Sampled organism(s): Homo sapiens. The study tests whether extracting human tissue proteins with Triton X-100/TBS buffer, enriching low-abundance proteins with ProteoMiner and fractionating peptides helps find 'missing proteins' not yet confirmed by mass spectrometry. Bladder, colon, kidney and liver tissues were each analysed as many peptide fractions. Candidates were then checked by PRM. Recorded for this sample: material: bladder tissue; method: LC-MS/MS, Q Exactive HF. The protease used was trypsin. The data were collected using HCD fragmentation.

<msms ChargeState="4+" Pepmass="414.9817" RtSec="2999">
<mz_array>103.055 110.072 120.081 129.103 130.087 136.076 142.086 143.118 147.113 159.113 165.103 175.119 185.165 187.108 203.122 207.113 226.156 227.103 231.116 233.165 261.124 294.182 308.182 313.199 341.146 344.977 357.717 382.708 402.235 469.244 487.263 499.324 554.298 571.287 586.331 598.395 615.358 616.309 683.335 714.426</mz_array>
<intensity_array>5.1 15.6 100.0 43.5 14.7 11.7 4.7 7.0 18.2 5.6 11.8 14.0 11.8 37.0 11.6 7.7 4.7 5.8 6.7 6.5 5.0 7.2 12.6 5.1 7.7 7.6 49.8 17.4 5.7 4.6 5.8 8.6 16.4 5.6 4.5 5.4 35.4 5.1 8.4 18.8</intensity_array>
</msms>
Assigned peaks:
* 147.113 = y1
* 402.235 = y4
* 615.358 = y6
* 308.182 = y6(2+)
* 714.426 = y7
* 357.717 = y7(2+)
* 683.335 = b6
* 129.103 = y1-18
* 130.087 = y1-17
* 187.108 = a2
* 226.156 = int. KP
* 227.103 = int. PE
* 313.199 = int. VGR
* 341.146 = int. PEN
* 469.244 = int. KPEN
* 120.081 = imm F
Candidates, best first:
  DVKPENFLVGRPGTK (90%)
Chemical formula: C74H121N21O22; Calculated mass: 1655.8995 Da; Error: -1.1 ppm; Explained intensity: 64%; Source protein: Casein kinase I isoform gamma-2 (CSNK1G2, P78368); Organism: Homo sapiens